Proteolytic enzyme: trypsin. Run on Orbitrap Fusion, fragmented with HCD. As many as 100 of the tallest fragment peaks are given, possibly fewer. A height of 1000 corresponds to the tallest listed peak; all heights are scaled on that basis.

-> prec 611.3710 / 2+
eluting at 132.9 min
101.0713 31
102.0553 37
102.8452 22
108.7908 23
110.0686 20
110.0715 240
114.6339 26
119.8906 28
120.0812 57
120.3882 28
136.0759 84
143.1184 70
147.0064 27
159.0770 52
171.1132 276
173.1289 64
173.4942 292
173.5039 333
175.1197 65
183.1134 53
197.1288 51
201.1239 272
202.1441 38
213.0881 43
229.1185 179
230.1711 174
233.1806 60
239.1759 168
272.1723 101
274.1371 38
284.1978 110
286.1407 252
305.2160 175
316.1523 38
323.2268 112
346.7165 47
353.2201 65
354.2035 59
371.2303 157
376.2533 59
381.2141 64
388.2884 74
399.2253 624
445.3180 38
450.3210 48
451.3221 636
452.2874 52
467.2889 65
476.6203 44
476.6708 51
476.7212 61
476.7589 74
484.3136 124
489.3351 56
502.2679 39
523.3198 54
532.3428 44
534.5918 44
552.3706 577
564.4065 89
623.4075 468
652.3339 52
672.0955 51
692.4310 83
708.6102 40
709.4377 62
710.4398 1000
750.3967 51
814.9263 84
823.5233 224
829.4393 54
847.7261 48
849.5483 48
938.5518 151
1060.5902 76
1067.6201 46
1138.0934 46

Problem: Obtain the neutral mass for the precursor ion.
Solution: Multiplying (m/z − 1.00728) by 2 gives a neutral mass of 1220.727 Da.

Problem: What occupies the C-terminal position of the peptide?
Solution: Lysine, K.

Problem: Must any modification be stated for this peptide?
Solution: Yes. What should be reported: a TMTpro tag on K9.

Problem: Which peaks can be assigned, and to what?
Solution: a2 = 143.1184, int(SA) = 159.0770, b2 = 171.1132, int(IS-CO) = 173.1289, int(IS-H2O) = 183.1134, int(IS) = 201.1239, int(LD) = 229.1185, b3 = 284.1978, int(GLD) = 286.1407, cleaved tag = 305.2160, int(DIS) = 316.1523, y4-H2O(2+) = 346.7165, a4 = 371.2303, b4-H2O = 381.2141, b4 = 399.2253, y1 = 451.3221, y2 = 552.3706, y3 = 623.4075, y4-H2O = 692.4310, y4 = 710.4398, y5 = 823.5233, y6 = 938.5518

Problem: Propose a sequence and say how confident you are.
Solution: LGLDISATK[TMTpro]
Chance of being right: 99%

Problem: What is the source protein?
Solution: Phenylalanine--tRNA ligase beta subunit (Farsb, Q9WUA2), residues 427 to 435.

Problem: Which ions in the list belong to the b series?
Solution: b2, b3 and b4.